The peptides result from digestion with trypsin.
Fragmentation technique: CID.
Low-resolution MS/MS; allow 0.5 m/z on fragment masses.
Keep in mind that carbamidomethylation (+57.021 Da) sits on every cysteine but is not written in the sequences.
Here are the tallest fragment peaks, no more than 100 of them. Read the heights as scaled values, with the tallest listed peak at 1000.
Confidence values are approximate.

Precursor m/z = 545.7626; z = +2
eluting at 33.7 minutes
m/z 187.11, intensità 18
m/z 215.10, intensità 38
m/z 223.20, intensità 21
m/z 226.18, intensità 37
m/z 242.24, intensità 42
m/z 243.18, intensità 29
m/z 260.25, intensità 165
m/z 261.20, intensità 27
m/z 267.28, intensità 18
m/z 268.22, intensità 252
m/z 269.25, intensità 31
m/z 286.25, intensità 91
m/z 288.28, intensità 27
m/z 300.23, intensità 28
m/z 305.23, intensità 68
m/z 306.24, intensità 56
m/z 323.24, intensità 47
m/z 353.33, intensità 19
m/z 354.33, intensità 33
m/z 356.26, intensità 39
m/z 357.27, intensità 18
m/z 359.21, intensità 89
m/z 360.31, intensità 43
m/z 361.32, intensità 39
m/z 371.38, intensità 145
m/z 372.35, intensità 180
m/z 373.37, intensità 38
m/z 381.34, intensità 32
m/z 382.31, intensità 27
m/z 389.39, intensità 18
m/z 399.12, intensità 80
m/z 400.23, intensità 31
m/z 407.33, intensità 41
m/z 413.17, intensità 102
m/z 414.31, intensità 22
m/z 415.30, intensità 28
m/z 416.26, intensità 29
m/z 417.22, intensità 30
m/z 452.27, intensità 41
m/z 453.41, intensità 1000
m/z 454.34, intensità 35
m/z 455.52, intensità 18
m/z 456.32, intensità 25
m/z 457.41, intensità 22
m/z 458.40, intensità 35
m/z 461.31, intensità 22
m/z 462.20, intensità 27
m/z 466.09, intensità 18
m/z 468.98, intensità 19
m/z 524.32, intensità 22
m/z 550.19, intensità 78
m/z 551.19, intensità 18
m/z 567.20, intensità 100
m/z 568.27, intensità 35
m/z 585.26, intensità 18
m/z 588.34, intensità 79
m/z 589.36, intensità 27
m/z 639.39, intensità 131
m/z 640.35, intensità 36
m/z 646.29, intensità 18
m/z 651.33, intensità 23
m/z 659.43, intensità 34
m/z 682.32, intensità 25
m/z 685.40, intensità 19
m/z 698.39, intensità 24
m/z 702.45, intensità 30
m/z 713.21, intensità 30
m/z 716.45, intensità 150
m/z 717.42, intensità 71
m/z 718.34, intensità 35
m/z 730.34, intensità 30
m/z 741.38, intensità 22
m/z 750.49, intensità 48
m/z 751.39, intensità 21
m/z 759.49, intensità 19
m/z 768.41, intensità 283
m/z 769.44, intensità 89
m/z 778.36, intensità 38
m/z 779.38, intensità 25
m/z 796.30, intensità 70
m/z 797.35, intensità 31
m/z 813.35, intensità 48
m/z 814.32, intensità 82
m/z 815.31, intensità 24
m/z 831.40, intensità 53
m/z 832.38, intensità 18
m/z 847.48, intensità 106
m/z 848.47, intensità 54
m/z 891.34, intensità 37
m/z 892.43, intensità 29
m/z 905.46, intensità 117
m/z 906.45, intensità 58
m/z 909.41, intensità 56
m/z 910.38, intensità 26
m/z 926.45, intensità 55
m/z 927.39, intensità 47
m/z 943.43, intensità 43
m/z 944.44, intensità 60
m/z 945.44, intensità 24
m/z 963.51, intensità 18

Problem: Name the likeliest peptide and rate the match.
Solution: ANHEDYTIK
Certainty: secure

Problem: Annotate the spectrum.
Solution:
| m/z | ion |
|---|---|
| 242.24 | y2-18 |
| 260.25 | y2 |
| 305.23 | b3-18 |
| 323.24 | b3 |
| 361.32 | y3 |
| 452.27 | b4 |
| 453.41 | y7^2 |
| 524.32 | y4 |
| 550.19 | b5-17 |
| 551.19 | b5-17+i |
| 567.20 | b5 |
| 568.27 | b5+i |
| 639.39 | y5 |
| 640.35 | y5+i |
| 730.34 | b6 |
| 750.49 | y6-18 |
| 768.41 | y6 |
| 769.44 | y6+i |
| 813.35 | b7-18 |
| 814.32 | b7-17 |
| 815.31 | b7-17+i |
| 831.40 | b7 |
| 832.38 | b7+i |
| 905.46 | y7 |
| 906.45 | y7+i |
| 926.45 | b8-18 |
| 944.44 | b8 |
| 945.44 | b8+i |

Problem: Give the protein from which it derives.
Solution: Hydrolase (AZI87_08870, A0A162GZG4, Bdellovibrio bacteriovorus), residues 139 to 147 (other genes whose proteins hold it: 3).

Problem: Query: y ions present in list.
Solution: y2, y3, y4, y5, y6 and y7.

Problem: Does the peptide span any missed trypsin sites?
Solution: The peptide contains none.